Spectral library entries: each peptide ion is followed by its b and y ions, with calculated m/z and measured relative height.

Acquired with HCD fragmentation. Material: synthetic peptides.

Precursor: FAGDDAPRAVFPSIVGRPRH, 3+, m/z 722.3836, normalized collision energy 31
<pre>
(156.077,100%) "y1"
(219.113,62%) "b2"
(276.134,13%) "b3"
(311.680,5%) "y5^2"
(361.214,5%) "y6^2"
(391.161,9%) "b4"
(409.231,24%) "y3"
(417.756,5%) "y7^2"
(451.212,9%) "b9^2"
(500.746,15%) "b10^2"
(506.188,9%) "b5"
(509.799,20%) "y9^2"
(574.280,5%) "b11^2"
(577.225,7%) "b6"
(583.333,9%) "y10^2"
(622.353,11%) "y5"
(622.807,5%) "b12^2"
(666.323,11%) "b13^2"
(668.386,13%) "y12^2"
(721.422,5%) "y6"
(878.960,16%) "b17^2"
(974.019,7%) "y18^2"
(1000.485,25%) "b10"
(1005.537,18%) "b19^2"
(1147.553,27%) "b11"
(1331.638,7%) "b13"
</pre>

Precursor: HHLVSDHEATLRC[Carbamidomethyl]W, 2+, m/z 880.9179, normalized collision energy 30
<pre>
(275.125,100%) "b2"
(388.209,23%) "b3"
(487.278,23%) "b4"
(521.229,5%) "y3"
(689.337,21%) "b6"
(735.361,8%) "y5"
(743.859,10%) "y12^2"
(778.873,8%) "b13^2"
(806.398,15%) "y6"
(812.388,95%) "y13^2"
(935.440,8%) "y7"
(955.438,8%) "b8"
(1072.499,51%) "y8"
(1187.526,10%) "y9"
(1274.558,38%) "y10"
(1373.627,46%) "y11"
(1486.711,64%) "y12"
</pre>

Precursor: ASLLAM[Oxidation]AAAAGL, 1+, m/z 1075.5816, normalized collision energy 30
<pre>
(272.160,31%) "b3"
(385.245,97%) "b4"
(456.282,56%) "b5"
(603.317,88%) "b6"
(674.354,100%) "b7"
(745.391,79%) "b8"
(816.428,46%) "b9"
</pre>

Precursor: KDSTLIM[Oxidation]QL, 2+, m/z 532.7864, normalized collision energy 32
<pre>
(132.102,25%) "y1"
(244.129,19%) "b2"
(260.160,21%) "y2"
(329.692,6%) "b6^2"
(331.161,7%) "b3"
(403.210,17%) "b7^2"
(407.196,37%) "y3"
(432.209,7%) "b4"
(520.280,4%) "y4"
(545.293,59%) "b5"
(658.377,100%) "b6"
(805.412,25%) "b7"
(933.471,15%) "b8"
</pre>

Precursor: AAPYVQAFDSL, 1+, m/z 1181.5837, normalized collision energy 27
<pre>
(219.134,2%) "y2"
(240.134,6%) "b3"
(403.198,19%) "b4"
(481.229,6%) "y4"
(502.266,41%) "b5"
(552.266,5%) "y5"
(630.325,44%) "b6"
(680.325,36%) "y6"
(701.362,54%) "b7"
(779.393,14%) "y7"
(848.430,30%) "b8"
(963.457,12%) "b9"
(1039.510,100%) "y9"
(1050.489,13%) "b10"
(1110.547,5%) "y10"
</pre>

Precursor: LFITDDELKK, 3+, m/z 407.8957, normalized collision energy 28
<pre>
(147.113,11%) "y1"
(194.650,2%) "y3^2"
(261.160,53%) "b2"
(275.208,16%) "y2"
(316.684,6%) "y5^2"
(374.198,5%) "y6^2"
(374.244,1%) "b3"
(388.292,11%) "y3"
(424.722,47%) "y7^2"
(481.264,50%) "y8^2"
(517.334,9%) "y4"
(554.798,14%) "y9^2"
(632.361,16%) "y5"
(747.388,38%) "y6"
(848.436,100%) "y7"
(961.520,4%) "y8"
</pre>

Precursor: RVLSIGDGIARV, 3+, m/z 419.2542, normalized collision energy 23
<pre>
(118.086,2%) "y1"
(228.650,1%) "b4^2"
(229.658,4%) "y4^2"
(256.177,3%) "b2"
(258.169,3%) "y5^2"
(274.187,4%) "y2"
(285.192,2%) "b5^2"
(313.703,4%) "b6^2"
(315.682,3%) "y6^2"
(344.193,1%) "y7^2"
(345.224,100%) "y3"
(369.261,12%) "b3"
(371.216,2%) "b7^2"
(399.727,2%) "b8^2"
(400.735,2%) "y8^2"
(456.293,90%) "b4"
(458.309,16%) "y4"
(515.330,49%) "y5"
(569.377,44%) "b5"
(569.838,3%) "b11^2"
(626.398,23%) "b6"
(630.357,24%) "y6"
(687.378,49%) "y7"
(741.425,12%) "b7"
(798.447,30%) "b8"
(800.462,3%) "y8"
</pre>

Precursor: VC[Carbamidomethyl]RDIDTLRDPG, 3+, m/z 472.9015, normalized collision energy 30
<pre>
(173.092,13%) "y2"
(266.121,21%) "b4^2"
(279.156,2%) "y5^2"
(288.119,4%) "y3"
(322.663,2%) "b5^2"
(329.680,4%) "y6^2"
(380.176,15%) "b6^2"
(416.207,3%) "b3"
(430.700,2%) "b7^2"
(444.220,24%) "y4"
(531.234,27%) "b4"
(557.304,36%) "y5"
(565.293,4%) "b9^2"
(579.299,17%) "y10^2"
(622.806,26%) "b10^2"
(644.318,9%) "b5"
(658.352,46%) "y6"
(659.314,100%) "y11^2"
(759.345,18%) "b6"
(773.379,27%) "y7"
(860.393,5%) "b7"
(886.463,2%) "y8"
</pre>

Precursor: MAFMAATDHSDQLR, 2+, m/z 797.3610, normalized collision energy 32
<pre>
(175.119,40%) "y1"
(203.085,59%) "b2"
(288.203,25%) "y2"
(350.153,100%) "b3"
(481.194,10%) "b4"
(486.231,10%) "y8^2"
(521.749,15%) "y9^2"
(531.289,8%) "y4"
(552.231,6%) "b5"
(557.268,26%) "y10^2"
(618.321,23%) "y5"
(622.788,30%) "y11^2"
(696.322,42%) "y12^2"
(724.316,2%) "b7"
(731.841,13%) "y13^2"
(755.379,80%) "y6"
(870.406,31%) "y7"
(971.454,62%) "y8"
(976.402,3%) "b9"
(1042.491,78%) "y9"
(1113.528,92%) "y10"
(1244.569,35%) "y11"
(1306.519,6%) "b12"
(1391.637,14%) "y12"
(1462.674,3%) "y13"
</pre>